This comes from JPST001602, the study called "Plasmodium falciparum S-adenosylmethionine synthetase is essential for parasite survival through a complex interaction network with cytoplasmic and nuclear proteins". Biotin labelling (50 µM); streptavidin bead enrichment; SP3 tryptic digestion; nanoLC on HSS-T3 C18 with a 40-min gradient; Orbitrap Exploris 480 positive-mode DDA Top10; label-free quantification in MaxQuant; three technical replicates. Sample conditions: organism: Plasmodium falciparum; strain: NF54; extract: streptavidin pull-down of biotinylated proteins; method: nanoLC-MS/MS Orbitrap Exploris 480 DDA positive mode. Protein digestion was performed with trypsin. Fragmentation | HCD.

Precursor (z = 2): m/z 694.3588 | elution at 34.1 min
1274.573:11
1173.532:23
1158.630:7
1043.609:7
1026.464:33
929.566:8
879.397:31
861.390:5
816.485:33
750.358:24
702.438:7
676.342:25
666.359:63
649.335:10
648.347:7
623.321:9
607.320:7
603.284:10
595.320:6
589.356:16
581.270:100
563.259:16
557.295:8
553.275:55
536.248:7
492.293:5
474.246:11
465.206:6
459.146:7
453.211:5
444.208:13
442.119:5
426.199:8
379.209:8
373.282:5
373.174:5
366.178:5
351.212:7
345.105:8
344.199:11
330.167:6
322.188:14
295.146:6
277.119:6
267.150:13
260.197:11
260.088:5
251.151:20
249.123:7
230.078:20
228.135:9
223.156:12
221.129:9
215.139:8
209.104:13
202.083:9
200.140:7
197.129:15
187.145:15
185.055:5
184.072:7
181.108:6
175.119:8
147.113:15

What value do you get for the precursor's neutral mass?
1386.703 Da, the result of (m/z minus 1.00728) times 2.

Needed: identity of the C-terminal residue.
Lysine, i.e. K.

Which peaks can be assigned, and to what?
y(1) +K at 147.113 | y(2) +L at 260.197 | y(3) +I at 373.282 | y(5) +SE at 589.356 | y(6) +I at 702.438 | y(7) +N at 816.485 | y(8) +I at 929.566 | y(9) +N at 1043.609 | y(10) +D at 1158.630 | b(2) +ND at 230.078 | b(3) +D at 345.105 | b(4) +N at 459.146 | b(4)-NH3 at 442.119 | a(2) at 202.083

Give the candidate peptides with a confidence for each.
NDDNINISEILK
How sure: almost certain
Probably co-isolated: ITFFEFENGQR, 2+, precursor 694.34. Ions: y(1) at 175.119 | b(2) at 215.139 | y(5) at 603.284 | y(6) at 750.358 | y(7) at 879.397 | y(8) at 1026.464 | y(9) at 1173.532 | y(10) at 1274.573